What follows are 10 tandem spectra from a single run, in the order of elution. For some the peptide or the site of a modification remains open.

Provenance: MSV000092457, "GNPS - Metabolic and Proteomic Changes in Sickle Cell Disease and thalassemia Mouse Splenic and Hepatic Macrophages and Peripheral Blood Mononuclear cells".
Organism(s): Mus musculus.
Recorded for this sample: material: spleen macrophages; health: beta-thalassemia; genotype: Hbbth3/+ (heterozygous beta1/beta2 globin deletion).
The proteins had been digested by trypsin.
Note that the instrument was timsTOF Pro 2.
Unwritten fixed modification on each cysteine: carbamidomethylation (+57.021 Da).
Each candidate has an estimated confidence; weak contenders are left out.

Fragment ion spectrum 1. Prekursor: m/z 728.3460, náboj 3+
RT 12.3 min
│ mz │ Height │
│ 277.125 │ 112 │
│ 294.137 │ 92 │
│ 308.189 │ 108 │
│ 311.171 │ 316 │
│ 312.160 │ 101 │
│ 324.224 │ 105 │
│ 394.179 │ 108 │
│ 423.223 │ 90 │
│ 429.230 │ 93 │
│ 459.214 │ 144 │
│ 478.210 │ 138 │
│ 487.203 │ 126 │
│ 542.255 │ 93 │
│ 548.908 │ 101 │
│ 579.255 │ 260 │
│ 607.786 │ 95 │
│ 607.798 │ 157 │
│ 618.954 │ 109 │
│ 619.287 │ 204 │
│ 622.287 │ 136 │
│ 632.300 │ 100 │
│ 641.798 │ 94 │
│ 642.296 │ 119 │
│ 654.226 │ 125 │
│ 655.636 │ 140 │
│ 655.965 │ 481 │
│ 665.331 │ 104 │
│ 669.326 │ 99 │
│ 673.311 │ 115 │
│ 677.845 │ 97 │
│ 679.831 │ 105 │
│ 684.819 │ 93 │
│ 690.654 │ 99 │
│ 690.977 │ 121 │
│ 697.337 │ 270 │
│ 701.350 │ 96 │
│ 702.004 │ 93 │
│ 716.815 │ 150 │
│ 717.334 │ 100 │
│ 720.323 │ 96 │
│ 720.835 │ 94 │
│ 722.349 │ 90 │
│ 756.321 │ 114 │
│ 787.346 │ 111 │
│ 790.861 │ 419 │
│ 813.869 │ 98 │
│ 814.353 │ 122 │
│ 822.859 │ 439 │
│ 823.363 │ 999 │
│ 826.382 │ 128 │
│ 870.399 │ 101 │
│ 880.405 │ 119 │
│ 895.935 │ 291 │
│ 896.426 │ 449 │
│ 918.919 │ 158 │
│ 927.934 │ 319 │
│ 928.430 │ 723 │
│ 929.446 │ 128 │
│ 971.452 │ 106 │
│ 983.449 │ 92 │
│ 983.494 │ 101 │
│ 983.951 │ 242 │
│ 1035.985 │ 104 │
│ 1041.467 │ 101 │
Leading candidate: LSQPLPDHHEELHAEQM(+15.99)R [fairly high, 90%]
Formula: C92H143N29O31S
Mass error: -2.9 ppm
Protein match: Nesprin-1 (Syne1, Q6ZWR6)
Peak annotations: y4 = 579.255, y6 = 787.346, y6^2+ = 394.179, y11^2+ = 716.815, y13^2+ = 822.859, y15^2+ = 927.934, y15^3+ = 618.954, y17^3+ = 690.654, b11^2+ = 642.296, y11-64^2+ = 684.819, y13-64^2+ = 790.861, y13-18^2+ = 813.869, y13-17^2+ = 814.353, y14-18^2+ = 870.399, y15-18^2+ = 918.919, y16-17^2+ = 983.449, b3-18 = 311.171, b3-17 = 312.160, precursor-18^3+ = 722.349, internal PLPD = 423.223, internal PDHH = 487.203, internal PLPDHH = 697.337, y15^3+ isotope = 619.287

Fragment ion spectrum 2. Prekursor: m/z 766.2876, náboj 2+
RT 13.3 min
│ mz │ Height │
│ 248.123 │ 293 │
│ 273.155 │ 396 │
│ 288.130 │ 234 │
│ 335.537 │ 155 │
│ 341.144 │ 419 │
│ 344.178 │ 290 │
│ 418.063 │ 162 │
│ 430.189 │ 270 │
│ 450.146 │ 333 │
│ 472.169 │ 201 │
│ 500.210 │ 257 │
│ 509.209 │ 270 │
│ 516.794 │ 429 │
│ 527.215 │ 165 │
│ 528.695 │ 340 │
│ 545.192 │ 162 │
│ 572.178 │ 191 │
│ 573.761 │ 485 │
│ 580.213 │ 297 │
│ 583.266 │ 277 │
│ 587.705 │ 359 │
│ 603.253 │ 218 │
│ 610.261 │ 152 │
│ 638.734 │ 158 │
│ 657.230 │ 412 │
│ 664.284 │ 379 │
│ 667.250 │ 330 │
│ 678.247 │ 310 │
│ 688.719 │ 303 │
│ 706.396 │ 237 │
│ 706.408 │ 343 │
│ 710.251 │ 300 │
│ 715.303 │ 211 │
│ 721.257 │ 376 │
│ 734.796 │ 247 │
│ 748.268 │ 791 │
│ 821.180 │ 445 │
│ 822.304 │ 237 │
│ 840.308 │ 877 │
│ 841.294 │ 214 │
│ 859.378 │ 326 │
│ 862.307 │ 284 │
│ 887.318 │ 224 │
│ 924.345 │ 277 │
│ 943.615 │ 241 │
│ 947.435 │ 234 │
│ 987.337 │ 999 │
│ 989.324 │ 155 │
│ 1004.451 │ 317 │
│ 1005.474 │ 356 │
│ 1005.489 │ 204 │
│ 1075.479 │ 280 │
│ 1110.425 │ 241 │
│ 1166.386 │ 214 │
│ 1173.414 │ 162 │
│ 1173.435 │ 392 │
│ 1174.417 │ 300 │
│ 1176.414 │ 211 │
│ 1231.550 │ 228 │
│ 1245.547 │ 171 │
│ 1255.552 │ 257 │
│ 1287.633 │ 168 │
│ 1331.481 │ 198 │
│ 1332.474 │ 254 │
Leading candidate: EAGTWM(+15.99)DDTCDSK [high, 99%]
Formula: C60H90N16O27S2
Mass error: +0.2 ppm
Protein match: Macrophage mannose receptor 1 (Mrc1, Q61830)
Peak annotations: y4 = 509.209, y5 = 610.261, y7 = 840.308, y8 = 987.337, y9 = 1173.414, y11 = 1331.481, y7-18 = 822.304, y11-18^2+ = 657.230, b4-18 = 341.144, b5-18 = 527.215, y11 isotope = 1332.474

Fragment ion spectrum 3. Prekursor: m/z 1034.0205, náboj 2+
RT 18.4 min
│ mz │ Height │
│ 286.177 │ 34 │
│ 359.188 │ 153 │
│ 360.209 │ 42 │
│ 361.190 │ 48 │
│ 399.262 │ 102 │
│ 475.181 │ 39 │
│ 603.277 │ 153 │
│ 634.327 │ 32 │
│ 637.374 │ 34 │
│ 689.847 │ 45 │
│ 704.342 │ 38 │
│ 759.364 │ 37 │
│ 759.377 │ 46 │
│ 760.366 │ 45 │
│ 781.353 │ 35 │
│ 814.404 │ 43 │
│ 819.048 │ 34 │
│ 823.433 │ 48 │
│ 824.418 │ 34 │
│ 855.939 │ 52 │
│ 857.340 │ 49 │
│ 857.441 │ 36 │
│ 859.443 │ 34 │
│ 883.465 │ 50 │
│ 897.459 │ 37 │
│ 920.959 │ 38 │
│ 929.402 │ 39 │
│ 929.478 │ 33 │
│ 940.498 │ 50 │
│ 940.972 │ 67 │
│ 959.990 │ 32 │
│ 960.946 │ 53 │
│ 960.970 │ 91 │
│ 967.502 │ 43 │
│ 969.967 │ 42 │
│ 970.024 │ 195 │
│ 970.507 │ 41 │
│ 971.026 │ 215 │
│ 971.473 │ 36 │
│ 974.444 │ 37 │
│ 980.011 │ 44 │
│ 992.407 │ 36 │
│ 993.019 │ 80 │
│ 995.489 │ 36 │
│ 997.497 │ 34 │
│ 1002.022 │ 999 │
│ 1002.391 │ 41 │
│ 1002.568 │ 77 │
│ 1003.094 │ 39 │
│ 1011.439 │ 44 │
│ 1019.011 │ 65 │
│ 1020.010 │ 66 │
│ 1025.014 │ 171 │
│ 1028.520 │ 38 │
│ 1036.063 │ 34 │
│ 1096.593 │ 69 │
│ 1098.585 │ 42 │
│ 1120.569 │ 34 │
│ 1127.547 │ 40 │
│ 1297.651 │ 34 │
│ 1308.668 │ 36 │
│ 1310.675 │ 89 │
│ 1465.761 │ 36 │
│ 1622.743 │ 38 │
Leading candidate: SVVLM(+15.99)SHLGRPDGVPM(+15.99)PDK [high, 99%]
Formula: C88H147N25O28S2
Mass error: -1.2 ppm
Protein match: Phosphoglycerate kinase 1 (Pgk1, P09411)
Peak annotations: y3 = 359.188, y5 = 603.277, y7 = 759.377, y10 = 1127.547, y12 = 1297.651, y17^2+ = 940.972, b3 = 286.177, b4 = 399.262, b8 = 883.465, b9 = 940.498, b10 = 1096.593, b12 = 1308.668, b18^2+ = 960.970, y11-64 = 1120.569, precursor-64^2+ = 1002.022, precursor-18^2+ = 1025.014

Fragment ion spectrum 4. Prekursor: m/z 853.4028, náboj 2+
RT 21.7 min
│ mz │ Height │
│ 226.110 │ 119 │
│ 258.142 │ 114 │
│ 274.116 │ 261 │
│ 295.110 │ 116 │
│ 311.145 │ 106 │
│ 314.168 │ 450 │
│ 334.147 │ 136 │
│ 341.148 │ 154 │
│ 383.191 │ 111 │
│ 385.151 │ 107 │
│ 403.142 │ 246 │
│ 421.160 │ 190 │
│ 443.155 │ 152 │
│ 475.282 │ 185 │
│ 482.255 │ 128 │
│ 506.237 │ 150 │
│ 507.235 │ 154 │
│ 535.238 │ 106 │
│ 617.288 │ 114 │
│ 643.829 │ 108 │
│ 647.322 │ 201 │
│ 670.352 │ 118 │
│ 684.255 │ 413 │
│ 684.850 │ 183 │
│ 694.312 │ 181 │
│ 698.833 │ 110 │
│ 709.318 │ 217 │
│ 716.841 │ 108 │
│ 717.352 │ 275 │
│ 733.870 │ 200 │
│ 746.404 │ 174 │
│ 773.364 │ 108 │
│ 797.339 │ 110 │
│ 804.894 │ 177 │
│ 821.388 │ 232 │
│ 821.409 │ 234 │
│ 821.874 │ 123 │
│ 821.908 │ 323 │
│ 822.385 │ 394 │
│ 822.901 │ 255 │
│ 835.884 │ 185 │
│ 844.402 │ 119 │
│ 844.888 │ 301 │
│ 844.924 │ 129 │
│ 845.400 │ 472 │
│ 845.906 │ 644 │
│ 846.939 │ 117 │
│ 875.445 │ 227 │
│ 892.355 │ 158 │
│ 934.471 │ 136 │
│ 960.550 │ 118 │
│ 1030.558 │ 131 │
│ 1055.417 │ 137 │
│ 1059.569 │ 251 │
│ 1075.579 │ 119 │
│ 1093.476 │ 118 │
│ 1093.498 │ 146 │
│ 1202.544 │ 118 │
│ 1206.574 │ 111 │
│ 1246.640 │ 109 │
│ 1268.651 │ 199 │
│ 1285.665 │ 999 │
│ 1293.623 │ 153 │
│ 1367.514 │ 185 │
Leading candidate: WSM(+15.99)PELAEVEENKK [fairly high, 90%]
Formula: C74H116N18O26S
Mass error: -6.9 ppm
Protein match: Chromodomain-helicase-DNA-binding protein 4 (Chd4, Q6PDQ2)
Peak annotations: y6 = 746.404, y7 = 875.445, y9 = 1059.569, y11 = 1285.665, b2 = 274.116, b3 = 421.160, y11-17 = 1268.651, b3-18 = 403.142, precursor-64^2+ = 821.409, precursor-18^2+ = 844.402, precursor-17^2+ = 844.888, internal ELA = 314.168, precursor-64^2+ isotope = 821.908

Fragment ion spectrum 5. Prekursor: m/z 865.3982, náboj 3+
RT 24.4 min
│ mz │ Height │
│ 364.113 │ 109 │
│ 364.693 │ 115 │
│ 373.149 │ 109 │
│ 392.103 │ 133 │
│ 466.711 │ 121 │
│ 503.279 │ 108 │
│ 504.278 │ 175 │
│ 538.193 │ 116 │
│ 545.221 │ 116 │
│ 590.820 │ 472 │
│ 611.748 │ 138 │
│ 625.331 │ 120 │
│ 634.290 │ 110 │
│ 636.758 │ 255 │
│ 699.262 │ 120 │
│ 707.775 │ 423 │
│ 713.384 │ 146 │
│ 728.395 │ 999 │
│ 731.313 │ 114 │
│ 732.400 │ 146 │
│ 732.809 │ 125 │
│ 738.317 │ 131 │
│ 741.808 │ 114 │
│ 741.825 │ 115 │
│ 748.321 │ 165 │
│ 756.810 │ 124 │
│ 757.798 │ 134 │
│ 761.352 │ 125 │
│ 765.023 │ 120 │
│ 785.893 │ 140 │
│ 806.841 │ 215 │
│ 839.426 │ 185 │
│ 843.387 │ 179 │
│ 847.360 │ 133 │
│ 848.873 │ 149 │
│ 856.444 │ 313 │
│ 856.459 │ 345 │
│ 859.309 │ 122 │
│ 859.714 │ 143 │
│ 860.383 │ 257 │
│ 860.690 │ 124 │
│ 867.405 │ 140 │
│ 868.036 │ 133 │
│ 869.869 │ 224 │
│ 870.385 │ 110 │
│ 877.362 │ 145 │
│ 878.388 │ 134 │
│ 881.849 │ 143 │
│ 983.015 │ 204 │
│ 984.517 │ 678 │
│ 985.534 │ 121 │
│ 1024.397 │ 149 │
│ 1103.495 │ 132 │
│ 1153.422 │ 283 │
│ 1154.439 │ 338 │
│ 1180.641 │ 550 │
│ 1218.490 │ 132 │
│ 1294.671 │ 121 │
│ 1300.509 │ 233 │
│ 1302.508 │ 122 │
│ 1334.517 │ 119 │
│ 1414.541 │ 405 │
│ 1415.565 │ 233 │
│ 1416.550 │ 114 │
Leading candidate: DM(+15.99)EKLDEM(+15.99)EFNPVQQPQLNEK [high, 99%]
Formula: C109H172N28O41S2
Mass error: +2.0 ppm
Protein match: WW domain-binding protein 11 (Wbp11, Q923D5)
Peak annotations: y4 = 503.279, y6 = 728.395, y6^2+ = 364.693, y7 = 856.459, y8 = 984.517, y10 = 1180.641, y10^2+ = 590.820, y11 = 1294.671, y13^2+ = 785.893, b6 = 748.321, b7 = 877.362, b8 = 1024.397, b9 = 1153.422, b10 = 1300.509, b11 = 1414.541, b11^2+ = 707.775, b14^2+ = 869.869, y7-17 = 839.426, b11-17^2+ = 699.262, a3 = 364.113, precursor-17^3+ = 859.714, internal M(+15.99)EFN = 538.193

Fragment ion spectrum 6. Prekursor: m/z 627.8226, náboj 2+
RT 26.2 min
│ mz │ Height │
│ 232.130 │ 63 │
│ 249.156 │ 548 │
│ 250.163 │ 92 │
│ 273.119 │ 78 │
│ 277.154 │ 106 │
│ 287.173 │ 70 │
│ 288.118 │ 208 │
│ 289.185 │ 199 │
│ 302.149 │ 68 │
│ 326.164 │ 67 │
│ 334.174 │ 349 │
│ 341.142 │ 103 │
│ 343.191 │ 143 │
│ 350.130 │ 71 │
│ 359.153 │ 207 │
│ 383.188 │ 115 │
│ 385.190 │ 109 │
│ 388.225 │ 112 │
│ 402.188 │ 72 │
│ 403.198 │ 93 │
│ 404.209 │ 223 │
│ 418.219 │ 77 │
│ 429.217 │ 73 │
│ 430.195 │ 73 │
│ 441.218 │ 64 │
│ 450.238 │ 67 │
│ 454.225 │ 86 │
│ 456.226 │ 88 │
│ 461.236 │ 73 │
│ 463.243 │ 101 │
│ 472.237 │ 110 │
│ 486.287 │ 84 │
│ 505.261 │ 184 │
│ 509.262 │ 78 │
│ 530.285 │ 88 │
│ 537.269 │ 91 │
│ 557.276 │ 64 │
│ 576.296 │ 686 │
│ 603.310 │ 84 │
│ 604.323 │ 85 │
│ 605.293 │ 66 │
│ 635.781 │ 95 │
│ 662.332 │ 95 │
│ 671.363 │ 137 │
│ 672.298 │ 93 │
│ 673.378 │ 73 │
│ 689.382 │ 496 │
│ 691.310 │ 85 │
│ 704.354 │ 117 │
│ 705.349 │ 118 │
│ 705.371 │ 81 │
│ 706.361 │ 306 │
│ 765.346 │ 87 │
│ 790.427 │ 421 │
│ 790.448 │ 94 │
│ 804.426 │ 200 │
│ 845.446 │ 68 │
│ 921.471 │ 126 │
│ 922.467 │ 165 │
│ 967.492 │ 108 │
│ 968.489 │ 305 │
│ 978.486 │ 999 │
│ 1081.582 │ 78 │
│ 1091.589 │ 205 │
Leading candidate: YLGMTLATDAAK [high, 99%]
Formula: C55H91N13O18S
Mass error: -1.5 ppm
Protein match: Integrin alpha-L (Itgal, P24063)
Peak annotations: y3 = 289.185, y4 = 404.209, y5 = 505.261, y6 = 576.296, y7 = 689.382, y8 = 790.427, y9 = 921.471, y9^2+ = 461.236, y10 = 978.486, y11 = 1091.589, b2 = 277.154, b3 = 334.174, y7-18 = 671.363, a2 = 249.156, internal ATD = 288.118, internal ATDA = 359.153, internal LGMT = 403.198

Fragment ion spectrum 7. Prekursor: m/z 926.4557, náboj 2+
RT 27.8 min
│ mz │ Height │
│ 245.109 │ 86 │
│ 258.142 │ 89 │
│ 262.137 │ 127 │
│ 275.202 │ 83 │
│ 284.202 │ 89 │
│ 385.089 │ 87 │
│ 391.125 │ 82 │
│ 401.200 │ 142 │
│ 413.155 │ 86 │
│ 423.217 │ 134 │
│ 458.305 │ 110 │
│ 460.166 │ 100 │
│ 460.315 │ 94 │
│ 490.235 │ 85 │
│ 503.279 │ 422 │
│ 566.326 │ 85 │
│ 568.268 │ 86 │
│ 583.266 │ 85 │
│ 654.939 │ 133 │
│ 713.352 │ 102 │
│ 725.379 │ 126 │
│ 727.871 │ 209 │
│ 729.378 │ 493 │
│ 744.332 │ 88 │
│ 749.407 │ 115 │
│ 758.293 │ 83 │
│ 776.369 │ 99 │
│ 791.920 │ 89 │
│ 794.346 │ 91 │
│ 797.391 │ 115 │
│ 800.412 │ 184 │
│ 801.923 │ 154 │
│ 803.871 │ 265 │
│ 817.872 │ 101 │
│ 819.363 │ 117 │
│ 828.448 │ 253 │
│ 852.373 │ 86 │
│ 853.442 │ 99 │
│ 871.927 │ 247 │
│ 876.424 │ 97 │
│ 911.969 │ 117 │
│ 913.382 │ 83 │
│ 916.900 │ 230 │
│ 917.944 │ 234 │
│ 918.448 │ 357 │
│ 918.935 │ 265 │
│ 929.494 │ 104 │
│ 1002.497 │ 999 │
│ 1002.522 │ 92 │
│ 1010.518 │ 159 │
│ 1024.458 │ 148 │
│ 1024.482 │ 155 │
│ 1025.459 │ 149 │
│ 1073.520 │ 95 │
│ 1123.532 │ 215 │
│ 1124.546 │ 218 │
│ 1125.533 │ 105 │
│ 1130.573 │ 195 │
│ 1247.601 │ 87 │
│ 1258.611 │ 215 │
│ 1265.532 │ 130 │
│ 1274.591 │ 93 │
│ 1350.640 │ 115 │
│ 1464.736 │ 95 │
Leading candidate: RFFQVACDVPELQDK [fairly high, 90%]
Formula: C82H126N22O25S
Mass error: -0.9 ppm
Protein match: Ras GTPase-activating-like protein IQGAP1 (Iqgap1, Q9JKF1)
Peak annotations: y2 = 262.137, y4 = 503.279, y6 = 729.378, y7 = 828.448, b6 = 749.407, b8 = 1024.458, b9 = 1123.532, y2-17 = 245.109, precursor-17^2+ = 917.944, internal PELQD = 583.266, precursor-17^2+ isotope = 918.448, b8 isotope = 1025.459

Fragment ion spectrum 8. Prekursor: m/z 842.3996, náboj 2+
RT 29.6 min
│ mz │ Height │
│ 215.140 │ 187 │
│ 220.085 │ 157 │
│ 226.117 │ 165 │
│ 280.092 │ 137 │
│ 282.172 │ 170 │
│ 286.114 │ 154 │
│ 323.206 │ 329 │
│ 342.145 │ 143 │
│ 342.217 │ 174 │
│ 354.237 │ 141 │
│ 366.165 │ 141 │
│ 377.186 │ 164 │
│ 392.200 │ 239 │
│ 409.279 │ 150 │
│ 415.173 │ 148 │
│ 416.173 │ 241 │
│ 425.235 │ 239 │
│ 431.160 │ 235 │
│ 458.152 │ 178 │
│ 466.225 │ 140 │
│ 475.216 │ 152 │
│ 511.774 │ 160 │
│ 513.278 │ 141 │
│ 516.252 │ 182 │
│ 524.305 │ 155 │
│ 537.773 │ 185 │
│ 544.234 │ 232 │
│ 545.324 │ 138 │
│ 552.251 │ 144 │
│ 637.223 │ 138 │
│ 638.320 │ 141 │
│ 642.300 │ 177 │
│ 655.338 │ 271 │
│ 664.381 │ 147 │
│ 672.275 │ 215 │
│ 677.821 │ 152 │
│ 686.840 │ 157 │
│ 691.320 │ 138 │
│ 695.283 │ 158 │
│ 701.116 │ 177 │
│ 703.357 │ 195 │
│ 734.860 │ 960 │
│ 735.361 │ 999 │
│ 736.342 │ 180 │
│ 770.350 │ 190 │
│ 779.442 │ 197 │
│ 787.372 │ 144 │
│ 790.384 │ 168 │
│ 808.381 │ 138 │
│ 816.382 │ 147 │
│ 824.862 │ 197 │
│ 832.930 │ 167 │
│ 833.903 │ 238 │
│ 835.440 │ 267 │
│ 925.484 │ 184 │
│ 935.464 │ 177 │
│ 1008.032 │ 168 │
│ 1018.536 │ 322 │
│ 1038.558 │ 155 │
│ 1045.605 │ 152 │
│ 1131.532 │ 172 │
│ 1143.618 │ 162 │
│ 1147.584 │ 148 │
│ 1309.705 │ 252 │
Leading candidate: SQPDM(+15.99)AIM(+15.99)AVNTFVK [low, 60%] / something unlisted [low, 40%]
Peak annotations: y8 = 925.484, y9 = 1038.558, y13^2+ = 734.860, y10-64 = 1045.605, y12-17^2+ = 677.821, y14-17^2+ = 790.384, precursor-17^2+ = 833.903, y13^2+ isotope = 735.361

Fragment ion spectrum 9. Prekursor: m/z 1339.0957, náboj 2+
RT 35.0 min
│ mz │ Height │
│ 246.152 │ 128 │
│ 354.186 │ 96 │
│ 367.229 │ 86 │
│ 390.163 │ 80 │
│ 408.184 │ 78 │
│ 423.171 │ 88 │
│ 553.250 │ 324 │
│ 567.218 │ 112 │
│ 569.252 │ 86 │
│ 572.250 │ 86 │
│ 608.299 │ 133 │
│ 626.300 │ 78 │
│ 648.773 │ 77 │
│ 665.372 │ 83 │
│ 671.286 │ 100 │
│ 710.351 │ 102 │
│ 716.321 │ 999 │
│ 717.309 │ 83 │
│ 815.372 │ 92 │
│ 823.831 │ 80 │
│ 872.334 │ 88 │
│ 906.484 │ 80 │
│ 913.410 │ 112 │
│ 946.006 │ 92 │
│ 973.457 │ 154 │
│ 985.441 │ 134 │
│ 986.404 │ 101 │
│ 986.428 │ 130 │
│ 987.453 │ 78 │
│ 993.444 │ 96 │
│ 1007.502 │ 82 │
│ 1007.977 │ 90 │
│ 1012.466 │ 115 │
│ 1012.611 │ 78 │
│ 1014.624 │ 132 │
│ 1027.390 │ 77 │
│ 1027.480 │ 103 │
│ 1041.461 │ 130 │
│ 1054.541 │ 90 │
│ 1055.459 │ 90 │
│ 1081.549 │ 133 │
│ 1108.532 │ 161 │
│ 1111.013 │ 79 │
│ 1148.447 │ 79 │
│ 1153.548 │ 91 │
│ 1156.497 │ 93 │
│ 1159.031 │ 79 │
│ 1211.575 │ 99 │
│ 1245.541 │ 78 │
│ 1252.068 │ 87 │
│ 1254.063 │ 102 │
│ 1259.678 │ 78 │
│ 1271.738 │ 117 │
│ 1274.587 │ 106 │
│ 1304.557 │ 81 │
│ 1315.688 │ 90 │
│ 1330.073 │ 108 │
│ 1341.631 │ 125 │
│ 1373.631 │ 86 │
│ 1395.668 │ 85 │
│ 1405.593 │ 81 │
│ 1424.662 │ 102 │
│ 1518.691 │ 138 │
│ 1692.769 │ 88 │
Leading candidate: SSSTAYM(+15.99)QLSSLTSEDSAVYFCAR [fairly high, 90%]
Formula: C112H173N29O43S2
Mass error: +3.2 ppm
Peak annotations: y2 = 246.152, y4 = 553.250, y5 = 716.321, y6 = 815.372, y8 = 973.457, y11 = 1304.557, y12 = 1405.593, y13 = 1518.691, y15 = 1692.769, y22^2+ = 1252.068, b8 = 872.334, b9 = 985.441, b13 = 1373.631, precursor-18^2+ = 1330.073

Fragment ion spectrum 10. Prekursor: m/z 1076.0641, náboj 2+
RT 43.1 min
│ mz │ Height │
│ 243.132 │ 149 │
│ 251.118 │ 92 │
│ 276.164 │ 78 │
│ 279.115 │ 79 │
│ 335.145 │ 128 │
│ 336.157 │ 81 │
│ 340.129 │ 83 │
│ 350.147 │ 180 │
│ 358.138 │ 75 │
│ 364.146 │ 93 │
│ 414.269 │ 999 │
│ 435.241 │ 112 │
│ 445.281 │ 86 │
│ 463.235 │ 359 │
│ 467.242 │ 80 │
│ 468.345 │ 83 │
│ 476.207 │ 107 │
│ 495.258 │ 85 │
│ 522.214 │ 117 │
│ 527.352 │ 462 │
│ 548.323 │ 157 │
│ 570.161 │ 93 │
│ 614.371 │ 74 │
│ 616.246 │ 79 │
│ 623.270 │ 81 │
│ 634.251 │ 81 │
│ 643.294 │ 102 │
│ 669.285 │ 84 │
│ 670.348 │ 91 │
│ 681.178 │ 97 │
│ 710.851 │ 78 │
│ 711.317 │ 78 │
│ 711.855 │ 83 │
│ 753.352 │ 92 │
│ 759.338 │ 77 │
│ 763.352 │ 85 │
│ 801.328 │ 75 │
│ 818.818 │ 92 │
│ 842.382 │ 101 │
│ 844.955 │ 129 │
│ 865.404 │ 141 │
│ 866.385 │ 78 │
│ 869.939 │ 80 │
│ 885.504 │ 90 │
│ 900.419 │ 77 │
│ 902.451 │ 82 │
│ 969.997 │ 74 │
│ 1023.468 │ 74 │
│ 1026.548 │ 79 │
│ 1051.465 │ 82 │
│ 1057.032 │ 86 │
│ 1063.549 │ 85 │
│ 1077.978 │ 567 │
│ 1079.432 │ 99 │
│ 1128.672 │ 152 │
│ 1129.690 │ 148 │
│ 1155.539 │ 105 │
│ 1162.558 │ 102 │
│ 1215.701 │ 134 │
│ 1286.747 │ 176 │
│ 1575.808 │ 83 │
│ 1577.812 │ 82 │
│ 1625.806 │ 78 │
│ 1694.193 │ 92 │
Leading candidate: FMALICEASGGGAFLVLPLGK [fairly high, 90%]
Formula: C99H159N23O26S2
Mass error: -6.1 ppm
Protein match: Coronin-1A (Coro1a, O89053)
Peak annotations: y4 = 414.269, y5 = 527.352, y12 = 1128.672, y13 = 1215.701, y14 = 1286.747, y16 = 1575.808, y17^2+ = 844.955, b2 = 279.115, b3 = 350.147, b4 = 463.235, b7 = 865.404, b9 = 1023.468, a2 = 251.118, a4 = 435.241